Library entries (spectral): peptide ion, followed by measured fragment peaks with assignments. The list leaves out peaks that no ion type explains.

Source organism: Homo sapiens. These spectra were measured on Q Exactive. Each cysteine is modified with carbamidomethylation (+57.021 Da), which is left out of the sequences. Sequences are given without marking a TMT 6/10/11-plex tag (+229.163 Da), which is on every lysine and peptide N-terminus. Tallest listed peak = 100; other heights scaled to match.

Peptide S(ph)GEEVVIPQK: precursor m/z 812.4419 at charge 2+
m=101.071 h=6 "Imm-Q"
m=102.055 h=8 "Imm-E"
m=230.170 h=100 "whole tag"
m=356.213 h=3 "b2-H3PO4"
m=376.275 h=62 "y1"
m=397.168 h=8 "b1"
m=485.256 h=5 "b3-H3PO4"
m=487.307 h=5 "y2-NH3"
m=504.334 h=5 "y2"
m=583.231 h=3 "b3"
m=584.360 h=3 "y3-NH3"
m=601.387 h=87 "y3"
m=614.298 h=8 "b4-H3PO4"
m=712.275 h=5 "b4"
m=713.366 h=8 "b5-H3PO4"
m=714.472 h=12 "y4"
m=763.453 h=14 "parent-H3PO4++"
m=882.413 h=3 "a6"
m=910.410 h=5 "b6"
m=925.519 h=9 "b7-H3PO4"
m=1023.496 h=2 "b7"
Confidence: firm

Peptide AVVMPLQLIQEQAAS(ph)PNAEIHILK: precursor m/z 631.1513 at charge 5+
m=101.071 h=29 "Imm-Q"
m=102.056 h=6 "Imm-E"
m=104.053 h=29 "Imm-M"
m=110.072 h=21 "Imm-H"
m=183.149 h=28 "int(PL-CO)"
m=184.108 h=2 "int(PN-CO)"
m=186.087 h=2 "int(NA)"
m=199.181 h=13 "int(LI-CO)"
m=200.103 h=2 "int(QA)"
m=211.144 h=19 "int(PL)"
m=212.103 h=15 "int(PN)"
m=214.155 h=11 "int(LQ-CO)"
m=223.156 h=6 "int(IH-CO)"
m=227.176 h=5 "int(LI)"
m=230.114 h=4 "int(QE-CO)"
m=230.170 h=12 "whole tag"
m=240.098 h=18 "int(QE-H2O)"
m=242.150 h=28 "int(LQ)"
m=251.151 h=11 "int(IH)"
m=258.109 h=17 "int(QE)"
m=273.213 h=3 "a1"
m=283.141 h=4 "int(PNA)"
m=301.208 h=15 "b1"
m=315.130 h=2 "int(NAE)"
m=339.203 h=51 "int(PLQ)"
m=355.234 h=11 "int(LQL)"
m=368.157 h=7 "int(QEQ-H2O)"
m=370.255 h=11 "y4++"
m=371.193 h=4 "int(IQE)"
m=372.281 h=5 "a2"
m=376.276 h=45 "y1"
m=386.168 h=6 "int(QEQ)"
m=400.276 h=43 "b2"
m=412.183 h=6 "int(PNAE)"
m=421.926 h=2 "y9+++"
m=426.797 h=4 "y5++"
m=451.230 h=2 "int(AEIH)"
m=452.287 h=10 "int(PLQL)"
m=471.350 h=7 "a3"
m=489.360 h=72 "y2"
m=499.345 h=100 "b3"
m=525.269 h=3 "int(PNAEI)"
m=526.838 h=5 "y7++"
m=565.371 h=4 "int(PLQLI)"
m=583.858 h=3 "y8++"
m=602.444 h=34 "y3"
m=662.330 h=3 "int(PNAEIH)"
m=666.896 h=7 "y10-H3PO4++"
m=702.415 h=11 "y11-H3PO4++"
m=737.933 h=3 "y12-H3PO4++"
m=739.503 h=29 "y4"
m=840.523 h=10 "b6"
m=852.588 h=7 "y5"
m=968.580 h=5 "b7"
m=1052.665 h=2 "y7"
Confidence: firm

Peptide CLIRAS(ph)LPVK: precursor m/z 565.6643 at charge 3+
m=112.087 h=3 "Imm-R-NH3"
m=230.170 h=43 "whole tag"
m=286.701 h=3 "y3++"
m=376.275 h=100 "y1"
m=386.739 h=5 "b4++"
m=390.200 h=4 "b1"
m=456.768 h=5 "b6-H3PO4++"
m=475.345 h=5 "y2"
m=503.284 h=5 "b2"
m=513.310 h=1 "b7-H3PO4++"
m=533.004 h=3 "parent-H3PO4+++"
m=572.397 h=30 "y3"
m=616.368 h=4 "b3"
m=685.479 h=5 "y4"
m=754.503 h=4 "y5-H3PO4"
m=755.443 h=2 "b4-NH3"
m=825.540 h=1 "y6-H3PO4"
Confidence: firm

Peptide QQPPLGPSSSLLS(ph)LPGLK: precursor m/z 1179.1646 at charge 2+
m=101.071 h=2 "Imm-Q"
m=155.082 h=5 "int(GP)"
m=167.082 h=3 "int(PS-H2O)"
m=183.150 h=6 "int(PL-CO)"
m=185.092 h=2 "int(PS)"
m=195.113 h=2 "int(PP)"
m=211.144 h=2 "int(PL)"
m=226.119 h=2 "int(QP)"
m=230.171 h=67 "whole tag"
m=268.166 h=3 "int(PLG)"
m=308.197 h=3 "int(PPL)"
m=330.234 h=24 "a1"
m=358.229 h=70 "b1"
m=365.219 h=3 "int(PPLG)"
m=376.277 h=48 "y1"
m=458.293 h=23 "a2"
m=468.278 h=2 "b2-H2O"
m=486.288 h=94 "b2"
m=489.359 h=9 "y2"
m=546.382 h=8 "y3"
m=549.302 h=2 "int(PPLGPS)"
m=583.341 h=9 "b3"
m=625.424 h=3 "y4-H2O"
m=643.435 h=100 "y4"
m=756.519 h=11 "y5"
m=765.484 h=9 "a5"
m=793.478 h=15 "b5"
m=825.541 h=11 "y6-H3PO4"
m=850.500 h=11 "b6"
m=887.540 h=7 "y16-H3PO4++"
m=938.625 h=10 "y7-H3PO4"
m=1034.589 h=2 "b8"
m=1051.709 h=3 "y8-H3PO4"
m=1130.180 h=6 "parent-H3PO4++"
m=1138.736 h=4 "y9-H3PO4"
m=1208.647 h=2 "b10"
m=1225.777 h=2 "y10-H3PO4"
m=1321.734 h=3 "b11"
m=1409.859 h=5 "y12-H3PO4"
m=1466.877 h=6 "y13-H3PO4"
m=1503.838 h=2 "b13-H3PO4"
m=1504.842 h=2 "b13-H3PO4 M+1"
m=1616.916 h=3 "b14-H3PO4"
m=1677.016 h=2 "y15-H3PO4"
m=1774.071 h=7 "y16-H3PO4"
Confidence: firm